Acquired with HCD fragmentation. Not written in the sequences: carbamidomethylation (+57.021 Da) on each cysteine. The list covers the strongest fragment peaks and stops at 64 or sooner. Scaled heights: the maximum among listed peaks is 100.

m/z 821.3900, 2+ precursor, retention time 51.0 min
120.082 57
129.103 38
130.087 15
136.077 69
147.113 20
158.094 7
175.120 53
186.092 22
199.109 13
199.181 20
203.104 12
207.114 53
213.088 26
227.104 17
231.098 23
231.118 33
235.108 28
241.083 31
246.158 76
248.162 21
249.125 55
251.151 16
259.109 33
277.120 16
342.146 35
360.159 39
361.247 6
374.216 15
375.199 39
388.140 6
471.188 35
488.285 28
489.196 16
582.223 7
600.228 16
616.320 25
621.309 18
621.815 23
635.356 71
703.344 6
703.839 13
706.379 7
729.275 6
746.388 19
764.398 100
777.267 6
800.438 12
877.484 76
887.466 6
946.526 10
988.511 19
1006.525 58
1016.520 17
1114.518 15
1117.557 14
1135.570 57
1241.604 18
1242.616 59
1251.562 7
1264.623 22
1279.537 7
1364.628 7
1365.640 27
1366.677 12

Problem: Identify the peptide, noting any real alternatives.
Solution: EFTEEEIEFLEAR (99%)

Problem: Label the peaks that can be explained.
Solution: y6 764.398 | y7 877.484 | y2 246.158 | y5 635.356 | y8 1006.525 | imm. F 120.082 | y9 1135.570 | a2 249.125 | y1 175.120 | y3 375.199 | b3-H2O 360.159 | b2-H2O 259.109 | y4 488.285 | internal TE-H2O 213.088 | internal TE 231.098 | y10 1264.623 | y6-H2O 746.388 | y8-H2O 988.511 | b2 277.120 | b4-H2O 489.196 | y9-H2O 1117.557 | internal TE-CO 203.104 | y1-NH3 158.094 | internal EEE 388.140

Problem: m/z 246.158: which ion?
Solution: For m/z 246.158, the assignment is y2: the last 2 residues (AR), charge 1+.

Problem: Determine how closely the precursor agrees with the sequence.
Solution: The m/z calculates to 821.3858, so the error is +5.2 ppm.